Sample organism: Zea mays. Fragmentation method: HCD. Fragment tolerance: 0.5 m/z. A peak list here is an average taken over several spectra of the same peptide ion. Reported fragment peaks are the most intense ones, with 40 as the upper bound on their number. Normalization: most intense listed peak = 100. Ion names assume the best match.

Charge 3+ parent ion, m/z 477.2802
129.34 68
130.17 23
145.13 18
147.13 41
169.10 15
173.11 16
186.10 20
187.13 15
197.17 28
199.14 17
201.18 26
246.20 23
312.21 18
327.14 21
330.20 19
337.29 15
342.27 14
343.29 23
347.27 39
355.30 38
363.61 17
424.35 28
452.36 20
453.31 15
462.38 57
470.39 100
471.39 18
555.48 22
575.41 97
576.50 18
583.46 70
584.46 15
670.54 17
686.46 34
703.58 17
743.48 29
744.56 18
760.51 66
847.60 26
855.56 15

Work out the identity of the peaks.
y1 +K = 147.13; y2 +V = 246.20; y3 +T = 347.27; y4 +D = 462.38; y5 +L = 575.41; y6 +Q = 703.58; y7 +G = 760.51; y8 +S = 847.60; y8^2 = 424.35; b3 +KLI = 355.30; b4 +D = 470.39; b5 +I = 583.46; b6 +S = 670.54; b8 +GQ = 855.56; y6-H2O^2 = 343.29; y7-NH3 = 743.48; b3-H2O = 337.29; b4-H2O = 452.36; a5 = 555.48; b4 iso1 = 471.39; y5 iso1 = 576.50; b5 iso1 = 584.46

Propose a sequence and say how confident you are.
KLIDISGQLDTVK
Probability: 0.99

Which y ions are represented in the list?
y1, y2, y3, y4, y5, y6, y7 and y8.

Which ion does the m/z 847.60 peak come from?
The peak at m/z 847.60 is the ion y8, which here means the last 8 residues (SGQLDTVK), charge 1+.